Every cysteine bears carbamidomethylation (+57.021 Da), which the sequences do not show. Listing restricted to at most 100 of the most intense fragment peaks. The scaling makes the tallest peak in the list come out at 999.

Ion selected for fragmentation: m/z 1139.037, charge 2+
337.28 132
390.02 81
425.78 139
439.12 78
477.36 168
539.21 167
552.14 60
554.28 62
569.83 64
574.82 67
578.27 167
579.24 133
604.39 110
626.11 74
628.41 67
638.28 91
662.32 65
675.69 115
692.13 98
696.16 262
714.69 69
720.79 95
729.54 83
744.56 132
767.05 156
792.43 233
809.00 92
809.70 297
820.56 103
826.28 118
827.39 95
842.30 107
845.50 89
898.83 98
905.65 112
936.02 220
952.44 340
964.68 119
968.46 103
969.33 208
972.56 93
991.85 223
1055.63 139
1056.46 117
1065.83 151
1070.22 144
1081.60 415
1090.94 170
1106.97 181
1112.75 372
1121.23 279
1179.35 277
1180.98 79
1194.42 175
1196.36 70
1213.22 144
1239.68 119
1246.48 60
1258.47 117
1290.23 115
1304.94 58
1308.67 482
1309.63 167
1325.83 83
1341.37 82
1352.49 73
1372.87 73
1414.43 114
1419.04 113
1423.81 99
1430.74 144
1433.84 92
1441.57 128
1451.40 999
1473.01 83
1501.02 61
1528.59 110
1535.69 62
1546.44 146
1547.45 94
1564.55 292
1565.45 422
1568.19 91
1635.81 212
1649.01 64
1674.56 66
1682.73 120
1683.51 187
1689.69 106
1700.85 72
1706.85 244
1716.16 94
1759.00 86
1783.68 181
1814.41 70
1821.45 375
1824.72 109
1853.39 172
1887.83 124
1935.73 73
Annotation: y_3 at 390.02, y_4 at 477.36, y_5 at 578.27, y_8 at 952.44, y_9 at 1081.60, y_10 at 1194.42, y_11 at 1308.67, y_12 at 1451.40, y_13 at 1564.55, y_14 at 1635.81, y_15 at 1706.85, b_8 at 826.28, b_9 at 969.33, b_11 at 1196.36, b_12 at 1325.83, b_17 at 1887.83, b_4-NH3 at 439.12, b_5-NH3 at 554.28, b_7-NH3 at 696.16, b_15-NH3 at 1682.73, y_11+i at 1309.63
Sequences that fit:
#1 NNNIDAAIE[Methyl]NIENM[Oxidation]LTSENK - 0.90

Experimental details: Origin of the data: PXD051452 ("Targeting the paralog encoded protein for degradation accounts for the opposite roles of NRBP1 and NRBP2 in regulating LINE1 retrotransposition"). The sample originates from Homo sapiens. The sample: strain: MCF-7; material: cells; extract: immunoprecipitate, in-gel trypsin digest. The sample was digested using trypsin. Fragments were measured at unit resolution, so match them within 0.5 m/z.